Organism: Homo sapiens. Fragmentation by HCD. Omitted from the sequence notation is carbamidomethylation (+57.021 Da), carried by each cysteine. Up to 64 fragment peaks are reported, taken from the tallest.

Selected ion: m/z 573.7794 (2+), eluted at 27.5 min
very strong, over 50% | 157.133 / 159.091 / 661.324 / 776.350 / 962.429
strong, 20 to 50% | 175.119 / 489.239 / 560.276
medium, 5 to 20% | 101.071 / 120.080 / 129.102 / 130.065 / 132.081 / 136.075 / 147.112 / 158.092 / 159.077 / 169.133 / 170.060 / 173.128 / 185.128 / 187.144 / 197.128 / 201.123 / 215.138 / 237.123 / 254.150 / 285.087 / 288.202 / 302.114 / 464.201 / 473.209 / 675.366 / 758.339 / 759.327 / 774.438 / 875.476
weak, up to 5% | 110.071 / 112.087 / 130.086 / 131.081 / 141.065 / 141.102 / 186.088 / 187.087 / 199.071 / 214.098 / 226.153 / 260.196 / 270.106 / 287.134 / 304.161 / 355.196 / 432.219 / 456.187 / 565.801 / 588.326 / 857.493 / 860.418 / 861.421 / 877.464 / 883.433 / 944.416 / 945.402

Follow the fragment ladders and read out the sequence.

Since the precursor at m/z 573.7794 has charge 2+, its neutral mass is 1145.544 Da.

Reading from the C-terminal end, the y series starts at water plus a proton (19.018):
y1 175.119: +156.101 = R
y2 304.161: +129.042 = E
y3 432.219: +128.058 = Q
y4 489.239: +57.020 = G
y5 560.276: +71.037 = A
y6 661.324: +101.048 = T
y7 776.350: +115.026 = D
y8 962.429: +186.079 = W
From the final y ion to the full peptide (MH+): 184.12 = maybe A + L/I; order not shown

The steps fix [184.12]WDTAGQER, where a mass stands for residues that they leave open.

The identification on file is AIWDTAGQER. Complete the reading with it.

- AI: calculated 184.121, observed 184.12
Peptide mass: 1145.547 Da (calculated).

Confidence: confident, 99%
Assigned peaks: 175.119 (y1) | 304.161 (y2) | 432.219 (y3) | 489.239 (y4) | 560.276 (y5) | 661.324 (y6) | 776.350 (y7) | 962.429 (y8) | 185.128 (b2) | 158.092 (y1-NH3) | 287.134 (y2-NH3) | 758.339 (y7-H2O) | 759.327 (y7-NH3) | 944.416 (y8-H2O) | 945.402 (y8-NH3) | 473.209 (y8-NH3^2+) | 157.133 (a2) | 186.088 (GQ internal) | 302.114 (WD internal) | 101.071 (imm(Q)) | 112.087 (imm(R-NH3)) | 159.091 (imm(W))